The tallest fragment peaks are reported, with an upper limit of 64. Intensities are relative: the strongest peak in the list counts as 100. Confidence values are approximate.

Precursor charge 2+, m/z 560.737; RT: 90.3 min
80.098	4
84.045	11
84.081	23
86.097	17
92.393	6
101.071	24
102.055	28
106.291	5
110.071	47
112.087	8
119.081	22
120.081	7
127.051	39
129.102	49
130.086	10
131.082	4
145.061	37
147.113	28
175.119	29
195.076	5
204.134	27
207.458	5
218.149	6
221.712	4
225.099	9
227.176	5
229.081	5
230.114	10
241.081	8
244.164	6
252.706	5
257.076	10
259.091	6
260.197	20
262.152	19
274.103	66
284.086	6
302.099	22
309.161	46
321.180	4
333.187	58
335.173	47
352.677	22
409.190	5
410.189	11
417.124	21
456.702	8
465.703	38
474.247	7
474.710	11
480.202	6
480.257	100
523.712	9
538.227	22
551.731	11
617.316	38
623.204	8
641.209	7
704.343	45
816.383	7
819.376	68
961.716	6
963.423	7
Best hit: [+57.0215]-DEDSHFASR, probability 70%; else D[+57.0215]EDSHFASR, probability 15%
The fragments leave the site open.
From protein: Chaperone protein HtpG (htpG, P56116)
Residues: 179-187
Organism: Helicobacter pylori
What each peak is (top candidate): y(4) = 480.26, y(7) = 819.38, a(2) = 274.10, y(3) = 333.19, imm. H = 110.07, y(5)++ = 309.16, y(6) = 704.34, y(8)-H2O++ = 465.70, y(5) = 617.32, a(1) = 145.06, y(1) = 175.12, imm. E = 102.06, y(6)++ = 352.68, b(2) = 302.10, b(3) = 417.12, y(2) = 262.15, y(7)++ = 410.19, y(8)++ = 474.71, precursor-H2O++ = 551.73, imm. E-H2O = 84.05, SH internal = 225.10, imm. R-NH3 = 112.09, b(5)-H2O = 623.20, b(5) = 641.21, imm. F = 120.08, b(2)-H2O = 284.09

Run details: The sample: organism: Helicobacter pylori. Digestion was done with trypsin.